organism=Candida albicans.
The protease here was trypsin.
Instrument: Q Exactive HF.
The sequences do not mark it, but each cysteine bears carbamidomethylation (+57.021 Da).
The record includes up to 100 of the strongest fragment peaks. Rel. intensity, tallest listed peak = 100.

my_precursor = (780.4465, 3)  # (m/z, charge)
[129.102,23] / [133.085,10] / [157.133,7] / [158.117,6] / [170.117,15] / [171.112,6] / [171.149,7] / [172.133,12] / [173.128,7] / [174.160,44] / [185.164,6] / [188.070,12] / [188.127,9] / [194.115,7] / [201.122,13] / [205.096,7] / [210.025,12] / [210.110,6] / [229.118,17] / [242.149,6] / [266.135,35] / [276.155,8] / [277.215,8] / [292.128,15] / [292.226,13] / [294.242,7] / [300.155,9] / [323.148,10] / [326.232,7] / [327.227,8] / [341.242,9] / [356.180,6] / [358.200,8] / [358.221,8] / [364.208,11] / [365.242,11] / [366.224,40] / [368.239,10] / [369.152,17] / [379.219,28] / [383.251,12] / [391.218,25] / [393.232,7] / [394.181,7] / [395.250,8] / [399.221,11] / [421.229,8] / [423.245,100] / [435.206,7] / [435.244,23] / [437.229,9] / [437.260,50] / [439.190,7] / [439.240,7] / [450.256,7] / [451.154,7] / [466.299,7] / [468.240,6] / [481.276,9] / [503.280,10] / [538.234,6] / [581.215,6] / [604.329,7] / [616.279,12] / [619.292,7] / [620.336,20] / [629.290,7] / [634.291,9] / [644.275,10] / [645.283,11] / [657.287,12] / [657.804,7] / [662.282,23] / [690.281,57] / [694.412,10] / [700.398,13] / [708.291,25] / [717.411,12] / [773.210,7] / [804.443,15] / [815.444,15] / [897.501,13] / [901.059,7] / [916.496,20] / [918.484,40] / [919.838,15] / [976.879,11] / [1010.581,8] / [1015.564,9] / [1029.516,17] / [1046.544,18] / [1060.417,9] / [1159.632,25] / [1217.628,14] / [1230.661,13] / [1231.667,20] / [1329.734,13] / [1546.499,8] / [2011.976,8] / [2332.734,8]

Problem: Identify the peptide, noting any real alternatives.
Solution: LANTVVIADIVALQNSITNLEK (firm, 99%)

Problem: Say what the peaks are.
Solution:
- y(2), 276.155
- y(4), 503.280
- y(5), 604.329
- y(6), 717.411
- y(7), 804.443
- y(8), 918.484
- y(9), 1046.544
- y(10), 1159.632
- y(11), 1230.661
- y(12), 1329.734
- b(9), 897.501
- b(10), 1010.581
- y(1)-18, 129.102
- y(9)-17, 1029.516
- b(5)-18, 481.276
- b(7)-17, 694.412
- a(2), 157.133

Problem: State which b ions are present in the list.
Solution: b9 and b10.

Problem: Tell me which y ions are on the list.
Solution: y2, y4, y5, y6, y7, y8, y9, y10, y11 and y12.

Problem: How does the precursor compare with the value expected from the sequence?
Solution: Theoretical m/z = 780.4442, thus error = +2.9 ppm.